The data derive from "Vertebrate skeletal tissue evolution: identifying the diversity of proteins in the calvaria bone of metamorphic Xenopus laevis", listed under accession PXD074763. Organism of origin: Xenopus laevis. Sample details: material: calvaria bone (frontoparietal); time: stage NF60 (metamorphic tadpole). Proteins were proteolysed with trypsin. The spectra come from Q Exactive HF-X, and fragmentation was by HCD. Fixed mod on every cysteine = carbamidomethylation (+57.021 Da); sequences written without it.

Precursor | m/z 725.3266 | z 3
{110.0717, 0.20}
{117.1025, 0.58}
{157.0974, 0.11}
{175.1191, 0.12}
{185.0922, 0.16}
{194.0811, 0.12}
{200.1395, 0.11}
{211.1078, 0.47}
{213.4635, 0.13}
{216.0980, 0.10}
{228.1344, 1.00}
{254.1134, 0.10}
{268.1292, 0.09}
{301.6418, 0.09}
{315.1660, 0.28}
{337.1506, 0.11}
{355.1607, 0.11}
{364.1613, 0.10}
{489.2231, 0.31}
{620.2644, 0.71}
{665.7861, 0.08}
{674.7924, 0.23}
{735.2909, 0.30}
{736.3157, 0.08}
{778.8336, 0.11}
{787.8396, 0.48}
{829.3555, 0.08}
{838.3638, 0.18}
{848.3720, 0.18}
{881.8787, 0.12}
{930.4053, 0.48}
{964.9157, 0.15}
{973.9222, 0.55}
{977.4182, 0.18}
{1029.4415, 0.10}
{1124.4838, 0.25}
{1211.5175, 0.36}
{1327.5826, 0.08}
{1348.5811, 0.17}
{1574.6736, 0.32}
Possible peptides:
1. VQSPSTPEHSFEIDMGPCR - very strong
Cleavages seen: 14 of 18
Protein match: Insulin-like growth factor-binding protein 5 (XELAEV_18046972mg, A0A974H139)
Protein positions: 166-184
Taxon: Xenopus laevis
Measured neutral mass: 2172.958 Da
Order taken from the database: V1-Q2, P7-E8, G16-C18
Interpreted peaks:
{110.0717, 0.20} "imm(H)"
{117.1025, 0.58} "?"
{157.0974, 0.11} "int SP-CO"
{175.1191, 0.12} "y1"
{185.0922, 0.16} "int SP"
{194.0811, 0.12} "?"
{200.1395, 0.11} "a2"
{211.1078, 0.47} "b2-NH3"
{213.4635, 0.13} "?"
{216.0980, 0.10} "int QS"
{228.1344, 1.00} "b2"
{254.1134, 0.10} "?"
{268.1292, 0.09} "?"
{301.6418, 0.09} "?"
{315.1660, 0.28} "b3"
{337.1506, 0.11} "?"
{355.1607, 0.11} "?"
{364.1613, 0.10} "int PEH"
{489.2231, 0.31} "y4"
{620.2644, 0.71} "y5"
{665.7861, 0.08} "y11-H2O++"
{674.7924, 0.23} "y11++"
{735.2909, 0.30} "y6"
{736.3157, 0.08} "?"
{778.8336, 0.11} "y13-H2O++"
{787.8396, 0.48} "y13++"
{829.3555, 0.08} "y14-H2O++"
{838.3638, 0.18} "y14++"
{848.3720, 0.18} "y7"
{881.8787, 0.12} "y15++"
{930.4053, 0.48} "y16++"
{964.9157, 0.15} "y17-H2O++"
{973.9222, 0.55} "y17++"
{977.4182, 0.18} "y8"
{1029.4415, 0.10} "y18-NH3++"
{1124.4838, 0.25} "y9"
{1211.5175, 0.36} "y10"
{1327.5826, 0.08} "?"
{1348.5811, 0.17} "y11"
{1574.6736, 0.32} "y13"